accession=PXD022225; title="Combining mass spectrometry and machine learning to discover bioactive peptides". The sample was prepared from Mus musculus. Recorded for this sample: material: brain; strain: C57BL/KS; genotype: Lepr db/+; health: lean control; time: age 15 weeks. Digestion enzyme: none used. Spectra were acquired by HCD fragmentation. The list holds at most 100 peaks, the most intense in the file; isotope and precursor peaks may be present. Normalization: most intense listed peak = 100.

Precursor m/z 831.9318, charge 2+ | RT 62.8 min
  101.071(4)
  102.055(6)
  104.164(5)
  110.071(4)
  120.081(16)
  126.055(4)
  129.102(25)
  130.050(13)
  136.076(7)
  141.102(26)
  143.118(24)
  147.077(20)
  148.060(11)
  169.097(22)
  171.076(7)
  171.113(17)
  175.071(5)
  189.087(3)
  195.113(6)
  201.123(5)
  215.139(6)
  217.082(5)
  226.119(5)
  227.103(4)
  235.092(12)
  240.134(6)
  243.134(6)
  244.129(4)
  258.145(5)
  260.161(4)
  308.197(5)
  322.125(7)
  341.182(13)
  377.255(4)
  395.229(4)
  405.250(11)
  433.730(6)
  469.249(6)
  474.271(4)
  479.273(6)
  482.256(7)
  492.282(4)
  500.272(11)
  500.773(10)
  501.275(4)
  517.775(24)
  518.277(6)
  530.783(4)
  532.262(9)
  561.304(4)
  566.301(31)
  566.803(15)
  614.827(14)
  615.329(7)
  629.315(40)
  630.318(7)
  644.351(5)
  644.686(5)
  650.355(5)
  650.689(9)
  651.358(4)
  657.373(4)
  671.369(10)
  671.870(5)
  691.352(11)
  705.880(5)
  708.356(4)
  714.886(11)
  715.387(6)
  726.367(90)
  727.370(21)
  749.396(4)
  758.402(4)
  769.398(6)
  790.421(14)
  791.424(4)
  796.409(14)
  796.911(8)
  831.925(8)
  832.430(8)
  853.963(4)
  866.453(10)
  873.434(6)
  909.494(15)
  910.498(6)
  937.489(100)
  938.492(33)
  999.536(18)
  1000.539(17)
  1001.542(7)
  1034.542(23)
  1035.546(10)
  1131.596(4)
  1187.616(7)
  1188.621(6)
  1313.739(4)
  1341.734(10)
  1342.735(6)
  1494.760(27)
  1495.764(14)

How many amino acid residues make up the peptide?
It has 16 residues.

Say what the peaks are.
102.06 imm(E) | 120.08 imm(F) | 130.05 y1-H2O | 141.10 a2 | 147.08 internal-SS-CO | 148.06 y1 | 169.10 b2 | 175.07 internal-SS | 195.11 internal-PP | 201.12 internal-LS | 217.08 y2-H2O | 235.09 y2 | 308.20 internal-PPL | 322.13 y3 | 395.23 internal-PPLS | 405.25 internal-PPPL | 469.25 b9^2+ | 479.27 b5 | 492.28 internal-PPPLS | 517.78 b10^2+ | 518.28 b10^2+ iso1 | 532.26 y5 | 566.30 b11^2+ | 566.80 b11^2+ iso1 | 614.83 b12^2+ | 615.33 b12^2+ iso1 | 629.32 y6 | 630.32 y6 iso1 | 671.37 b13^2+ | 671.87 b13^2+ iso1 | 691.35 b7 | 705.88 b14-H2O^2+ | 708.36 y7-H2O | 714.89 b14^2+ | 715.39 b14^2+ iso1 | 726.37 y7 | 727.37 y7 iso1 | 749.40 b15-H2O^2+ | 758.40 b15^2+ | 790.42 b8 | 791.42 b8 iso1 | 796.41 y15^2+ | 796.91 y15^2+ iso1 | 831.93 parent^2+ | 832.43 parent^2+ iso1 | 873.43 y8 | 909.49 a9 | 910.50 a9 iso1 | 937.49 b9 | 938.49 b9 iso1 | 1034.54 b10 | 1035.55 b10 iso1 | 1131.60 b11 | 1313.74 a13 | 1341.73 b13 | 1342.74 b13 iso1 | 1494.76 y14 | 1495.76 y14 iso1

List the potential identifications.
1. APPGRPDVFPPPLSSE (very high)